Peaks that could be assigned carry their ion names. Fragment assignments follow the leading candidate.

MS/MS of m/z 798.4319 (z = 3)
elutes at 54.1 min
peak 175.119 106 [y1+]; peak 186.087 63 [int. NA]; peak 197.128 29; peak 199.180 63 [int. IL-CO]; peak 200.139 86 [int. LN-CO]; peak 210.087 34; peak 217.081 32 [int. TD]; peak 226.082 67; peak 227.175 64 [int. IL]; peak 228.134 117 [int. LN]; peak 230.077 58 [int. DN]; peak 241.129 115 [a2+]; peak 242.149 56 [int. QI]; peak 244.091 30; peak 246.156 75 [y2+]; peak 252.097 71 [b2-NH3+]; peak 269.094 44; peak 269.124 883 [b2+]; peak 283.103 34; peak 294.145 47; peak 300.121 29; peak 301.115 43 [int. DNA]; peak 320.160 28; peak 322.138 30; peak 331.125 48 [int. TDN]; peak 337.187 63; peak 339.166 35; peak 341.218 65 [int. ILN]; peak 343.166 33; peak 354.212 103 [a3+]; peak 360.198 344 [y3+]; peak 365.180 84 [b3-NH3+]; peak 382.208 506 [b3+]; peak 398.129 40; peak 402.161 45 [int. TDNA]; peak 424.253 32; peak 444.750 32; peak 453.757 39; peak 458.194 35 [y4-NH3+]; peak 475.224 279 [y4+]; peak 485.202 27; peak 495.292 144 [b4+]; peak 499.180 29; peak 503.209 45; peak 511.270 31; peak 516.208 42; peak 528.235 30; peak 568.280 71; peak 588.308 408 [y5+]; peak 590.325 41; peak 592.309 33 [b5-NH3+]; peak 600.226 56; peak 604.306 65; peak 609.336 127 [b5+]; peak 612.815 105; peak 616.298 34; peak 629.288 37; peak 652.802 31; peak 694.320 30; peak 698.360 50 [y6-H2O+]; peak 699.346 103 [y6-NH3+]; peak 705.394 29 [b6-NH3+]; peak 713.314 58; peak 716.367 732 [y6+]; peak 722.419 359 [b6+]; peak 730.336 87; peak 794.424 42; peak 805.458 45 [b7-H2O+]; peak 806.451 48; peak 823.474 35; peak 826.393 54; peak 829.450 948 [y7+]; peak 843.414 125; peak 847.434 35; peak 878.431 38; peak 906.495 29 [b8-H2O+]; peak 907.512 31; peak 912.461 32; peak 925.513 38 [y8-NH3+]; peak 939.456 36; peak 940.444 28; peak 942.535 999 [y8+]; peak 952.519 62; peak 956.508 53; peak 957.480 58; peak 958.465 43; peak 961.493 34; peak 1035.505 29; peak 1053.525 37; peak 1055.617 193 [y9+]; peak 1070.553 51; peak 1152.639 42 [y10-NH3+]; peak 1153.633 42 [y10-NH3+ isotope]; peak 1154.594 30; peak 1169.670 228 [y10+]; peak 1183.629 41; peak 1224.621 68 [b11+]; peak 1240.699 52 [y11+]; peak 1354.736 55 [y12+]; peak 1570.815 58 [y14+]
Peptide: [Delta:H(2)C(2)]-NQILNLTTDNANILLQIDNAR, probability 85%
Monoisotopic mass: 2392.2710 Da
Share of listed intensity explained: 77%
From protein: Keratin, type I cytoskeletal 10 (KRT10, P13645)
Location: 208-228
Species: Homo sapiens
Order not fixed by the main ion series: N1-Q2, T8-D9

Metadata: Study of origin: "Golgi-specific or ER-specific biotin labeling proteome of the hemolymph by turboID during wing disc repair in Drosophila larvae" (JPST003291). Organism(s): Drosophila melanogaster. Recorded for this sample: material: larval hemolymph; genotype: fat body Mgat2-V5-TurboID (Golgi-targeted); treatment: wing disc ablation. Peptides were produced with trypsin as the protease. Instrument used: Q Exactive. Fragmentation used: HCD.